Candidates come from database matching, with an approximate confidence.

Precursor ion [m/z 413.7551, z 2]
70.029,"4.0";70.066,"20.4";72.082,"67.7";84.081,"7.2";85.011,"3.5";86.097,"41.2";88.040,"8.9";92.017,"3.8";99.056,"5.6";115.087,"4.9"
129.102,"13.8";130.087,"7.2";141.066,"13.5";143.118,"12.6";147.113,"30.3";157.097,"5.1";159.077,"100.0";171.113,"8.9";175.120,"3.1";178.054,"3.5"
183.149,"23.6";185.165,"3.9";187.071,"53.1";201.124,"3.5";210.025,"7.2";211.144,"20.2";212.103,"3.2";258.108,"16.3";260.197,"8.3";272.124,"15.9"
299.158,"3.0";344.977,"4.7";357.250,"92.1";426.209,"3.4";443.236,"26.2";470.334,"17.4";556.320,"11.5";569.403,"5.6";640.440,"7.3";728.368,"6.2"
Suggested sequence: DAAVIPIK (confidence 0.99)
Modifications: none
Molecular formula: C38H67N9O11
Error: -0.4 ppm
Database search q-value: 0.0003
Taxon: Homo sapiens
Observed mass: 825.496 Da
Termini: one end was not made by the enzyme
Residues whose order the peaks leave open: D1-A2
Assignments:
147.113	y1
260.197	y2
357.250	y3
470.334	y4
569.403	y5
640.440	y6
187.071	b2
258.108	b3
129.102	y1-H2O
130.087	y1-NH3
88.040	a1
159.077	a2
143.118	int. AV-CO
171.113	int. AV
183.149	int. IP-CO
211.144	int. IP
70.066	immonium P
72.082	immonium V
84.081	immonium K-NH3
86.097	immonium L/I

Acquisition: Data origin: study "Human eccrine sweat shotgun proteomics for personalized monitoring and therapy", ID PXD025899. The analysed material came from Homo sapiens. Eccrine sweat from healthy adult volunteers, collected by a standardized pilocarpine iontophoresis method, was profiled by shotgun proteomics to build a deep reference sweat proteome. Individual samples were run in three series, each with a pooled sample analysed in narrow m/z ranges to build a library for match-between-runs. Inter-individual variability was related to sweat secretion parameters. Sample conditions: material: eccrine sweat; clinical group: healthy. The peptides result from digestion with trypsin. The instrument used was Q Exactive Plus. Multiply charged fragments may be listed at their singly charged m/z, since the data were charge-deconvoluted.